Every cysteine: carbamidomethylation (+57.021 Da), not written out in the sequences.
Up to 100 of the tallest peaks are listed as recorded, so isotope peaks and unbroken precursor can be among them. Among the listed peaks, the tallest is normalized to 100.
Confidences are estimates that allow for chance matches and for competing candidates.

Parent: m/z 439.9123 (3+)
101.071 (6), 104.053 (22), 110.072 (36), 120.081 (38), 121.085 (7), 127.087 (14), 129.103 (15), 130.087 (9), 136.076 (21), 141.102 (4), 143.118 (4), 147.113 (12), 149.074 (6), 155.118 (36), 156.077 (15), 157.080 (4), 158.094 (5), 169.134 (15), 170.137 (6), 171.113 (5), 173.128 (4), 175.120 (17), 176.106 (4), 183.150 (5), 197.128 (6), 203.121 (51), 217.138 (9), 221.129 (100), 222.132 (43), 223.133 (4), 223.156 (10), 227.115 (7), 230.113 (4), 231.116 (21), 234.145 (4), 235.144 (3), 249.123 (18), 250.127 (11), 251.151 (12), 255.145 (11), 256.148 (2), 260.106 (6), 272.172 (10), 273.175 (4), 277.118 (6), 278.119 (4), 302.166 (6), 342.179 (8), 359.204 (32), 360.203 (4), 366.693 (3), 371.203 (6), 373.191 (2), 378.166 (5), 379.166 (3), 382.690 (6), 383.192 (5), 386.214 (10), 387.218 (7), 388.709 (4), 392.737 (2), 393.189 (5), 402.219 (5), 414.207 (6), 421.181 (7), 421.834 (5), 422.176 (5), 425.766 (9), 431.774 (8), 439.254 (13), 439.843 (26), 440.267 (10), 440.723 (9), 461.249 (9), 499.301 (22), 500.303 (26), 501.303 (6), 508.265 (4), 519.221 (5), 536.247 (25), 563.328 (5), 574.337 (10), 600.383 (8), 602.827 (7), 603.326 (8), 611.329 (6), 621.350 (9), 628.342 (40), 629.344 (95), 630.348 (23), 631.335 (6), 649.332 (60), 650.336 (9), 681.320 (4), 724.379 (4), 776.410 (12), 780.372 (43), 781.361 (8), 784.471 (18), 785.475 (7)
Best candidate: LPAN(+0.98)HPLLTGQR (0.30); anything else (0.70)
Peak annotations:
  175.120 y1
  461.249 y4
  574.337 y5
  784.471 y7
  392.737 y7++
  602.827 y11++
  402.219 y11+++
  158.094 y1-NH3
  183.150 a2
  101.071 imm Q
  110.072 imm H
  603.326 y11++ isotope
  785.475 y7 isotope

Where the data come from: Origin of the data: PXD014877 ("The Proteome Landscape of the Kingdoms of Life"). Conditions of this sample: organism: Gallus gallus; fraction: high-pH fraction 7. Cleavage enzyme: trypsin. Data were collected with HCD fragmentation on Q Exactive.